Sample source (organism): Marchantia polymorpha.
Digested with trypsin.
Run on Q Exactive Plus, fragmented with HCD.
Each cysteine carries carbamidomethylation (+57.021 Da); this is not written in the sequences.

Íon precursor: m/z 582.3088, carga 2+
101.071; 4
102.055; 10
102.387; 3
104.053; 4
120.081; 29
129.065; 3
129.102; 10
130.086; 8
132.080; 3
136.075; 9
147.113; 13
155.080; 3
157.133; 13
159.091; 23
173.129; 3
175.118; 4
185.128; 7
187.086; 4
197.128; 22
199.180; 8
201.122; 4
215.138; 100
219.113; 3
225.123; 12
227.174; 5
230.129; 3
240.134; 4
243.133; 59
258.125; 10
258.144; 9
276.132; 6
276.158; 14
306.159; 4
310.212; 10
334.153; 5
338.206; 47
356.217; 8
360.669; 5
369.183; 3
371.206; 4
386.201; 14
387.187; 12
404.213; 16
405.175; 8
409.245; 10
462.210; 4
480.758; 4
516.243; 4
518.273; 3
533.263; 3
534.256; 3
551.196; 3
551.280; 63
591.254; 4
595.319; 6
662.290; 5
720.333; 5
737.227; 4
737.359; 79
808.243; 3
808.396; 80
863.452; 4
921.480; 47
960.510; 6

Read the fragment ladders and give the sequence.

The precursor m/z of 582.3088 at charge 2+ translates to a neutral mass of 1162.603 Da.

y series, C-terminal residue first, counted from water plus a proton (19.018):
y1 147.113: +128.095 = K
y2 276.158: +129.045 = E
y3 404.213: +128.055 = Q
y4 551.280: +147.067 = F
y5 737.359: +186.079 = W
y6 808.396: +71.037 = A
y7 921.480: +113.084 = L/I
From the last y ion up to MH+: 242.13 = a gap that may be E + L/I, or K + N (this step gives no order)

In the b series, reading runs from the N-terminus and begins at a proton (1.007):
b2 243.133: +242.126 = a gap that may be E + L/I, or K + N (this step gives no order)
b3 356.217: +113.084 = L/I

Putting the steps together: {242.126}LAWFQEK. This is not a full sequence. I and L are not distinguished.

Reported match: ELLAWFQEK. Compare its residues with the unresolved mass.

242.126: EL, 242.127 by calculation
The peptide's calculated mass is 1162.602 Da.

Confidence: 99%
Explained peaks: 101.07 Q immonium, 102.06 a1, 120.08 F immonium, 129.10 y1-H2O, 130.09 y1-NH3, 147.11 y1, 157.13 int LA-CO, 159.09 W immonium, 185.13 int LA, 199.18 int LL-CO, 215.14 a2, 225.12 b2-H2O, 227.17 int LL, 230.13 int AW-CO, 243.13 b2, 258.13 int AW, 258.14 y2-H2O, 276.13 int FQ, 276.16 y2, 306.16 int WF-CO, 334.15 int WF, 338.21 b3-H2O, 356.22 b3, 360.67 y5-NH3^2, 369.18 y5^2, 371.21 int LAW, 386.20 y3-H2O, 387.19 y3-NH3, 404.21 y3, 405.18 int FQE, 409.25 b4-H2O, 462.21 int WFQ, 518.27 int LAWF, 534.26 y4-NH3, 551.28 y4, 591.25 int WFQE, 595.32 b5-H2O, 720.33 y5-NH3, 737.36 y5, 808.40 y6, 921.48 y7